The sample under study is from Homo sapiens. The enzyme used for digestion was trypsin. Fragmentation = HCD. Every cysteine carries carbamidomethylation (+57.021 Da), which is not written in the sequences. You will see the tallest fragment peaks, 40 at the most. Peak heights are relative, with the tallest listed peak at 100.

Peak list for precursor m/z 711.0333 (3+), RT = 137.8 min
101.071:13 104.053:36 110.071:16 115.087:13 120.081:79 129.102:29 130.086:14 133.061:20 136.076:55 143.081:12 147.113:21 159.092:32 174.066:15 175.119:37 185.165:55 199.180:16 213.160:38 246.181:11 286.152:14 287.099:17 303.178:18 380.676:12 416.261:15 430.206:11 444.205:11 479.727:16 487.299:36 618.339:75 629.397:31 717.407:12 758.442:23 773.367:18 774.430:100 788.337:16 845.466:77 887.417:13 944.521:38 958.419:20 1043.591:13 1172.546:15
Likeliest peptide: VIESTQDLGNDLAGVMALQR as its M+1 isotope [90%]
Mods: none; Chemical formula: C89H152N26O32S; Cleavages seen: 11 of 19; Taxon: Homo sapiens; Residues whose order the peaks leave open: V1-I2, E3-D7, L8-D11
Labelled peaks:
| m/z | ion |
|---|---|
| 101.071 | Imm-Q |
| 104.053 | Imm-M |
| 175.119 | y1 |
| 185.165 | a2 |
| 213.160 | b2 |
| 286.152 | y2-NH3 |
| 287.099 | internal GND |
| 303.178 | y2 |
| 416.261 | y3 |
| 487.299 | y4 |
| 618.339 | y5 |
| 717.407 | y6 |
| 773.367 | b7 |
| 774.430 | y7 |
| 845.466 | y8 |
| 1172.546 | b11 |